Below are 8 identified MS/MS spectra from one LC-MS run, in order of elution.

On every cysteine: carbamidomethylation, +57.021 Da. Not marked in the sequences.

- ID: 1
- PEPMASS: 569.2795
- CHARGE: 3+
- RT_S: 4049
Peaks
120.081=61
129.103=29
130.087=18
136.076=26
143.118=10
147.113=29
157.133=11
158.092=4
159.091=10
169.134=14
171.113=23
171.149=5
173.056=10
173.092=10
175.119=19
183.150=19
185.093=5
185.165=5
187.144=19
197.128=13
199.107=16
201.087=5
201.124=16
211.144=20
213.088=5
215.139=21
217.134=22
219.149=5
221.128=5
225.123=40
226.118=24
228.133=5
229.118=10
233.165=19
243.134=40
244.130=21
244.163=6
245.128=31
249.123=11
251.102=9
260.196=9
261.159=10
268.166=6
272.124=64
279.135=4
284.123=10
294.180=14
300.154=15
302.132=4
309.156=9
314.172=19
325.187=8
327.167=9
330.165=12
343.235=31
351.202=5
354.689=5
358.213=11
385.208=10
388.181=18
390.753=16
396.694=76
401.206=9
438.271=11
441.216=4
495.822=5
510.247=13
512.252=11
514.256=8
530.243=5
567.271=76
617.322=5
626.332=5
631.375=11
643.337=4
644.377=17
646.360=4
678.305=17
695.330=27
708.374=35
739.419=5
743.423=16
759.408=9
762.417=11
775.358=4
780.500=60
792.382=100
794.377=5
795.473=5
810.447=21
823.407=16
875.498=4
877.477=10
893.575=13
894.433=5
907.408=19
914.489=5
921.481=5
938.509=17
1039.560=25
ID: DGVIEATLDPQGGFMR (high, 99%)
Mods: none | Explained intensity: 36% | Bonds covered: 10 of 15 | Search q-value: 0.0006 | Organism: Psylliodes chrysocephalus
Marked peaks: 120.081 is imm F | 158.092 is y1-NH3 | 173.056 is b2 | 175.119 is y1 | 244.130 is a3 | 272.124 is b3 | 284.123 is int EAT-H2O | 302.132 is int EAT | 314.172 is int IEA | 330.165 is int TLD | 385.208 is b4 | 388.181 is y7-NH3²⁺ | 396.694 is y7²⁺ | 401.206 is int ATLD | 510.247 is y4 | 514.256 is b5 | 567.271 is y5 | 678.305 is y6-NH3 | 695.330 is y6 | 775.358 is y7-NH3 | 792.382 is y7 | 907.408 is y8

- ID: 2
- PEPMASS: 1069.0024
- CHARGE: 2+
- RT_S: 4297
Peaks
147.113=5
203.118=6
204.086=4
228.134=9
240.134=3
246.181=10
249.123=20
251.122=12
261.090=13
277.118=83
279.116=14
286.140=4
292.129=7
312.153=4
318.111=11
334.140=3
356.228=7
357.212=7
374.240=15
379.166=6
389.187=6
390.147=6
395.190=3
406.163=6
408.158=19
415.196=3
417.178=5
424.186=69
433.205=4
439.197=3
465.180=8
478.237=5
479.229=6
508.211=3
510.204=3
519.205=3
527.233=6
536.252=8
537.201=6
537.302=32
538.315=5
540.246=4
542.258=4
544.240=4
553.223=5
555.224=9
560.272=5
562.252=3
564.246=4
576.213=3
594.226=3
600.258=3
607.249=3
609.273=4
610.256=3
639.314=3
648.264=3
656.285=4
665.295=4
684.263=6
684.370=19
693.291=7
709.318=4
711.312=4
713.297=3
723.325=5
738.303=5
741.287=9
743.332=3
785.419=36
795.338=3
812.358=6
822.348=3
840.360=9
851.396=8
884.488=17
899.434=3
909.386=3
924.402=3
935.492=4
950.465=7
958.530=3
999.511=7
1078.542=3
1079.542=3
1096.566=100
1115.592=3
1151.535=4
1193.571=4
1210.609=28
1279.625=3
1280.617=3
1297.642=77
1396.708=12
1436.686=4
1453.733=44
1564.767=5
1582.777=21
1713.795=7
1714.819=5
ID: FEFMEGVSNPDVTFYQVK (high, 99%)
Mods: none | Explained intensity: 79% | Bonds covered: 16 of 17 | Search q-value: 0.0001 | Organism: Psylliodes chrysocephalus
Marked peaks: 147.113 is y1 | 228.134 is int QV | 246.181 is y2 | 249.123 is a2 | 251.122 is int FM-CO | 261.090 is int ME | 277.118 is b2 | 279.116 is int FM | 286.140 is int EGV | 292.129 is int YQ | 312.153 is int PDV | 318.111 is int MEG | 356.228 is y3-H2O | 357.212 is y3-NH3 | 374.240 is y3 | 390.147 is int EFM-H2O | 408.158 is int EFM | 417.178 is int MEGV | 424.186 is b3 | 439.197 is int FYQ | 465.180 is int FMEG | 527.233 is a4 | 537.201 is int EFME | 537.302 is y4 | 540.246 is int TFYQ | 555.224 is b4 | 560.272 is int PDVTF | 684.263 is b5 | 684.370 is y5 | 713.297 is a6 | 741.287 is b6 | 785.419 is y6 | 812.358 is a7 | 822.348 is b7-H2O | 840.360 is b7 | 884.488 is y7 | 909.386 is b8-H2O | 999.511 is y8 | 1079.542 is y9-NH3 | 1096.566 is y9 | 1210.609 is y10 | 1279.625 is y11-H2O | 1280.617 is y11-NH3 | 1297.642 is y11 | 1396.708 is y12 | 1453.733 is y13 | 1564.767 is y14-H2O | 1582.777 is y14

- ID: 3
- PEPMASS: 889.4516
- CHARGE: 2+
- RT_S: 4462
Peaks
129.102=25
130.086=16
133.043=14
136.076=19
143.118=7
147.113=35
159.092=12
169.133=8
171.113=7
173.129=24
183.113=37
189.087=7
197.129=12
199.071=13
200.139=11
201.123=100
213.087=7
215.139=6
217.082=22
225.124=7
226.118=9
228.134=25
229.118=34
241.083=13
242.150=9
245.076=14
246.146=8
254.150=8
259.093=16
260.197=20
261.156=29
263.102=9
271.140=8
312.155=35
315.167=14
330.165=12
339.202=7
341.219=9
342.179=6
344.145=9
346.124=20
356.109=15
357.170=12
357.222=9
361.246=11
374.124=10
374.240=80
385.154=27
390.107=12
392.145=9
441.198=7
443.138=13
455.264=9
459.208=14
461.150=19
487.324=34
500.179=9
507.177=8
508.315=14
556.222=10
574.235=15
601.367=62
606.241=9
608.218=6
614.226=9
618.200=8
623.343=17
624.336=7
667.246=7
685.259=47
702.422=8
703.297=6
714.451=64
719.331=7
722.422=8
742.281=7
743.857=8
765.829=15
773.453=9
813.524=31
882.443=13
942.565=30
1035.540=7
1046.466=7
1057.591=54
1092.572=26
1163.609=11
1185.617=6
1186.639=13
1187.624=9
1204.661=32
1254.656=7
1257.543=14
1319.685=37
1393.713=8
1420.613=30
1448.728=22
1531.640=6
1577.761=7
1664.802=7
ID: LSEEDFDEVLNINLK (fairly high, 90%)
Mods: none | Explained intensity: 63% | Bonds covered: 14 of 14 | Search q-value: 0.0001 | Organism: Psylliodes chrysocephalus
Marked peaks: 129.102 is y1-H2O | 130.086 is y1-NH3 | 147.113 is y1 | 173.129 is a2 | 183.113 is b2-H2O | 189.087 is int SE-CO | 199.071 is int SE-H2O | 200.139 is int LN-CO | 201.123 is b2 | 217.082 is int SE | 228.134 is int LN | 229.118 is int EV | 241.083 is int EE-H2O | 245.076 is int ED | 259.093 is int EE | 260.197 is y2 | 263.102 is int DF | 312.155 is b3-H2O | 330.165 is b3 | 341.219 is int LNI | 342.179 is int NIN | 344.145 is int DEV | 346.124 is int SEE | 374.240 is y3 | 392.145 is int EDF | 441.198 is b4-H2O | 455.264 is int LNIN | 459.208 is b4 | 461.150 is int SEED | 487.324 is y4 | 556.222 is b5-H2O | 574.235 is b5 | 601.367 is y5 | 703.297 is b6-H2O | 714.451 is y6 | 813.524 is y7 | 942.565 is y8 | 1057.591 is y9 | 1186.639 is y10-H2O | 1187.624 is y10-NH3 | 1204.661 is y10 | 1319.685 is y11 | 1448.728 is y12 | 1577.761 is y13 | 1664.802 is y14

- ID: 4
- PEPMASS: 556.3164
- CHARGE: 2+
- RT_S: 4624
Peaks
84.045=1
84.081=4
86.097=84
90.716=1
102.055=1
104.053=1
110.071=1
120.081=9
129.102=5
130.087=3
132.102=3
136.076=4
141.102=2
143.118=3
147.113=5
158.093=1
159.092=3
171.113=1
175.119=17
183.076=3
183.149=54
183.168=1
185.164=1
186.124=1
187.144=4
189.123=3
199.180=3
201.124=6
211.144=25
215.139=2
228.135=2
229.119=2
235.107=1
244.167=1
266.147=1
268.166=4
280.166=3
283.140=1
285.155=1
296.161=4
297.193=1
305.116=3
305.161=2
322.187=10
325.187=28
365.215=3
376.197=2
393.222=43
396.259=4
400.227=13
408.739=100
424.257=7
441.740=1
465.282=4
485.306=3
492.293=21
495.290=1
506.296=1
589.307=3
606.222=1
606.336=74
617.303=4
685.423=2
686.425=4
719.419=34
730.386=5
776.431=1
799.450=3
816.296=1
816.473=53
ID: [Gln->pyro-Glu]-QALPLNVAFR (high, 99%)
Mods: cyclisation to pyroglutamate on the N-terminus | Explained intensity: 81% | Bonds covered: 7 of 9 | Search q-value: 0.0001 | Organism: Psylliodes chrysocephalus
Marked peaks: 84.045 is a1 | 86.097 is imm L/I | 120.081 is imm F | 143.118 is int VA-CO | 158.093 is y1-NH3 | 171.113 is int VA | 175.119 is y1 | 183.076 is b2 | 183.149 is int LP-CO | 211.144 is int LP | 228.135 is int LN | 268.166 is a3 | 285.155 is int NVA | 296.161 is b3 | 305.161 is y2-NH3 | 322.187 is y2 | 325.187 is int PLN | 376.197 is y3-NH3 | 393.222 is y3 | 400.227 is y7-NH3²⁺ | 408.739 is y7²⁺ | 424.257 is int PLNV | 465.282 is y8²⁺ | 492.293 is y4 | 495.290 is int PLNVA | 506.296 is b5 | 589.307 is y5-NH3 | 606.336 is y5 | 799.450 is y7-NH3 | 816.473 is y7

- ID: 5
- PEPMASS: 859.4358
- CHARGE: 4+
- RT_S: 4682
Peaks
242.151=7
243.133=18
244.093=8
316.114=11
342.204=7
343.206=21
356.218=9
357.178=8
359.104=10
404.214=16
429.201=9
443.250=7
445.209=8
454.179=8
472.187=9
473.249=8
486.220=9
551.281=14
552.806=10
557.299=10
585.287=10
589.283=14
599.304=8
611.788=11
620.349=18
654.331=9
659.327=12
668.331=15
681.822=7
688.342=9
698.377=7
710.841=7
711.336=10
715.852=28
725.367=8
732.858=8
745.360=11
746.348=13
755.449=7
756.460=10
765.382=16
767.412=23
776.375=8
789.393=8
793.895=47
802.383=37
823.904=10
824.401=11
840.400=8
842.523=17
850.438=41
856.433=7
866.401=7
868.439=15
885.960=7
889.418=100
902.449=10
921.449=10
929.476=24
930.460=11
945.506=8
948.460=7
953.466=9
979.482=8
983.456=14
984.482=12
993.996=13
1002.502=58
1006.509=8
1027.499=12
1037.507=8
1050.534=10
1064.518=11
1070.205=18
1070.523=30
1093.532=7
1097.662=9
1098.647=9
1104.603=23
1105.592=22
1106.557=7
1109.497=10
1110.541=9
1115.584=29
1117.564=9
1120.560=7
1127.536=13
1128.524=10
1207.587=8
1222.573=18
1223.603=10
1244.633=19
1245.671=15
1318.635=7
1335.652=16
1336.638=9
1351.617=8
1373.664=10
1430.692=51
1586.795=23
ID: ILENELAAHESQLESALGVGEELISGGHFGAEK (high, 99%)
Mods: none | Explained intensity: 55% | Bonds covered: 22 of 32 | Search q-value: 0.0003 | Organism: Psylliodes chrysocephalus
Marked peaks: 242.151 is int QL | 243.133 is int LE | 244.093 is int EN | 316.114 is int GEE | 356.218 is b3 | 357.178 is int LEN | 404.214 is y4 | 429.201 is int GEEL | 443.250 is int ELIS | 445.209 is y9²⁺ | 486.220 is int LENE | 551.281 is y5 | 599.304 is b5 | 659.327 is b12-H2O²⁺ | 668.331 is b12²⁺ | 688.342 is y6 | 715.852 is y14²⁺ | 745.360 is y7 | 765.382 is y15²⁺ | 789.393 is b14²⁺ | 793.895 is y16²⁺ | 802.383 is y8 | 823.904 is b15-H2O²⁺ | 824.401 is b15-NH3²⁺ | 850.438 is y17²⁺ | 868.439 is b16²⁺ | 885.960 is y18²⁺ | 889.418 is y9 | 929.476 is y19²⁺ | 984.482 is y10-H2O | 993.996 is y20²⁺ | 1002.502 is y10 | 1050.534 is y21²⁺ | 1115.584 is y11 | 1120.560 is b10 | 1207.587 is b11 | 1244.633 is y12 | 1318.635 is b12-NH3 | 1335.652 is b12 | 1373.664 is y13 | 1430.692 is y14 | 1586.795 is y16

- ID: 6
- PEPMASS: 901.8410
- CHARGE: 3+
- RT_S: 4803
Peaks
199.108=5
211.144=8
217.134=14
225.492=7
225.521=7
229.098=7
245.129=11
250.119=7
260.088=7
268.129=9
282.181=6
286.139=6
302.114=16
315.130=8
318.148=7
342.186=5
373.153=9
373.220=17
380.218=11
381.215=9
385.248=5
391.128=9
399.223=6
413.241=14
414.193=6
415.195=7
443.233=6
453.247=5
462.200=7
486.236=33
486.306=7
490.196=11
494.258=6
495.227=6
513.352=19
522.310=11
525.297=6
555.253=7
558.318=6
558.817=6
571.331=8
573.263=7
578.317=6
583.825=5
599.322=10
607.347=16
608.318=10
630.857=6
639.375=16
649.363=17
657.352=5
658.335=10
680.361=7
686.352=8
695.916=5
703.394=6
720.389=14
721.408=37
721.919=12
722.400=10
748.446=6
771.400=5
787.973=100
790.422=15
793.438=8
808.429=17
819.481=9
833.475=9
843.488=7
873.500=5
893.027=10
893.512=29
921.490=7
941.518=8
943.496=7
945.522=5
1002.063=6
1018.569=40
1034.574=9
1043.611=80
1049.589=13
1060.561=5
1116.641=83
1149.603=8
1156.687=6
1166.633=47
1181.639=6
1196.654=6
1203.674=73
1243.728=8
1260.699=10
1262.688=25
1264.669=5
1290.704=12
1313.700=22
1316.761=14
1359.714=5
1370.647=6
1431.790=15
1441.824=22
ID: THQQLLSPLPFPTSLPLLAASVASSK (high, 99%)
Mods: none | Explained intensity: 29% | Bonds covered: 16 of 25 | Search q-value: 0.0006 | Organism: Psylliodes chrysocephalus
Marked peaks: 268.129 is int PTS-H2O | 286.139 is int PTS | 399.223 is int PTSL | 443.233 is int PFPT | 453.247 is b8²⁺ | 495.227 is b4 | 522.310 is y11²⁺ | 558.318 is b10²⁺ | 558.817 is b10²⁺ iso1 | 578.317 is y6 | 608.318 is b5 | 649.363 is y7 | 680.361 is b12²⁺ | 703.394 is b6-H2O | 720.389 is y8 | 721.408 is b6 | 790.422 is b7-H2O | 808.429 is b7 | 833.475 is y9 | 843.488 is y17²⁺ | 1018.569 is b9 | 1043.611 is y11 | 1156.687 is y12 | 1243.728 is y13 | 1262.688 is b11 | 1441.824 is y15
Probably co-isolated: LAWDISPSLAVYLPTR (2+, m/z 901.49): 373.220 is y3 | 486.236 is b4 | 486.306 is y4 | 599.322 is b5 | 686.352 is b6 | 1116.641 is y10 | 1203.674 is y11 | 1316.761 is y12 | 1431.790 is y13

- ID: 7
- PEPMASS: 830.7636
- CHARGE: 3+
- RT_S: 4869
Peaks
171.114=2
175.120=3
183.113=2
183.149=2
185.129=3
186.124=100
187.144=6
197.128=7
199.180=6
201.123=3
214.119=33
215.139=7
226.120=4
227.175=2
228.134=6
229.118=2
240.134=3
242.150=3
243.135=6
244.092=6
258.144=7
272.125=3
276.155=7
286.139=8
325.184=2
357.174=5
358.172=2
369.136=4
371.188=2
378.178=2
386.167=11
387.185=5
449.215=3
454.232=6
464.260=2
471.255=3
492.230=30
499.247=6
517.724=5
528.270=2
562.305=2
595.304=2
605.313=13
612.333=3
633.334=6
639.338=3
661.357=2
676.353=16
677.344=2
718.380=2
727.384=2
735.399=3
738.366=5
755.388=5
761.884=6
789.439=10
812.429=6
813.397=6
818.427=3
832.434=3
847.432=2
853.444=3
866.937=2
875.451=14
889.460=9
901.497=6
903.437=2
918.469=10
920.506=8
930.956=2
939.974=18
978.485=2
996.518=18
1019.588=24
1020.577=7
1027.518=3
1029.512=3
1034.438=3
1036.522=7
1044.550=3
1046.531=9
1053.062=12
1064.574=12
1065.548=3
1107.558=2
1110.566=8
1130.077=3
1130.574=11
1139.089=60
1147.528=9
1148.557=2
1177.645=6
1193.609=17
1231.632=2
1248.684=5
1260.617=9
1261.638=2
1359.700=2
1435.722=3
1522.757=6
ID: NVGDILENLSNKFQELAISEEK (high, 99%)
Mods: none | Explained intensity: 70% | Bonds covered: 18 of 21 | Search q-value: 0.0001 | Organism: Psylliodes chrysocephalus
Marked peaks: 183.113 is int LS-H2O | 185.129 is int LA | 186.124 is a2 | 199.180 is int IL-CO | 201.123 is int LS | 214.119 is b2 | 215.139 is int LE-CO | 227.175 is int IL | 228.134 is int NL | 229.118 is int DI | 243.135 is int LE | 244.092 is int EN | 258.144 is y2-H2O | 272.125 is int VGD | 276.155 is y2 | 286.139 is int GDI | 357.174 is int LEN | 358.172 is a4 | 369.136 is b4-NH3 | 386.167 is b4 | 387.185 is y3-H2O | 471.255 is a5 | 492.230 is y4 | 499.247 is b5 | 595.304 is b6-NH3 | 605.313 is y5 | 612.333 is b6 | 661.357 is y11²⁺ | 676.353 is y6 | 718.380 is y12²⁺ | 761.884 is y13²⁺ | 789.439 is y7 | 818.427 is y14²⁺ | 866.937 is y15-NH3²⁺ | 875.451 is y15²⁺ | 918.469 is y8 | 930.956 is y16-H2O²⁺ | 939.974 is y16²⁺ | 996.518 is y17²⁺ | 1029.512 is y9-NH3 | 1044.550 is y18-NH3²⁺ | 1046.531 is y9 | 1053.062 is y18²⁺ | 1110.566 is y19²⁺ | 1130.077 is y20-H2O²⁺ | 1130.574 is y20-NH3²⁺ | 1139.089 is y20²⁺ | 1193.609 is y10 | 1435.722 is y12 | 1522.757 is y13

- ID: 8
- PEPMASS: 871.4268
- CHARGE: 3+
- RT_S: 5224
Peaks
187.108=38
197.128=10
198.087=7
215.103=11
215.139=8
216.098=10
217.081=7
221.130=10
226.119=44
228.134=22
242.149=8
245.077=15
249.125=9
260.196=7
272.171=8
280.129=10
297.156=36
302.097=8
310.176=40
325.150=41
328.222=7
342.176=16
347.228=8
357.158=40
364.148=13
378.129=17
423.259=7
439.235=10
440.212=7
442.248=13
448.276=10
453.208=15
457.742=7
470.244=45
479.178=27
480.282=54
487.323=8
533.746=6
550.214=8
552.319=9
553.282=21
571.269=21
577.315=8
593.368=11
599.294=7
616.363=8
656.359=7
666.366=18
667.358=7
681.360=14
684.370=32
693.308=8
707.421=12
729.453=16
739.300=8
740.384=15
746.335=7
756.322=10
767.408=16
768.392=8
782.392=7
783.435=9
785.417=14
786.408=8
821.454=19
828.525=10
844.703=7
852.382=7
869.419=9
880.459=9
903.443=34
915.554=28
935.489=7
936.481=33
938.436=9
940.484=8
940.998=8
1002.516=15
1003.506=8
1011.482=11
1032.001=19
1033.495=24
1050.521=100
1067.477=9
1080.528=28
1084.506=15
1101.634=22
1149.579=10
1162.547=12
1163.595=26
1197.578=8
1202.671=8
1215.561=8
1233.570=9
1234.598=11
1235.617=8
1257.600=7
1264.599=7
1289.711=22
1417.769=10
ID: [Gln->pyro-Glu]-QNVQPPPFLETNDFVYYETSIK (high, 99%)
Mods: cyclisation to pyroglutamate on the N-terminus | Explained intensity: 18% | Bonds covered: 13 of 21 | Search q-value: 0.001 | Organism: Psylliodes chrysocephalus
Marked peaks: 198.087 is a2 | 260.196 is y2 | 297.156 is a3 | 325.150 is b3 | 347.228 is y3 | 448.276 is y4 | 453.208 is b4 | 577.315 is y5 | 740.384 is y6 | 903.443 is y7 | 1002.516 is y8 | 1032.001 is y17²⁺ | 1080.528 is y18²⁺ | 1149.579 is y9 | 1234.598 is b11 | 1264.599 is y10

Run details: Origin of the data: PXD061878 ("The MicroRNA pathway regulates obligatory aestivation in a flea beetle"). The biological material was derived from Psylliodes chrysocephalus. Conditions of this sample: material: whole body, adult females (pool of 4). Proteolysis: trypsin. Data were collected with HCD fragmentation on Q Exactive.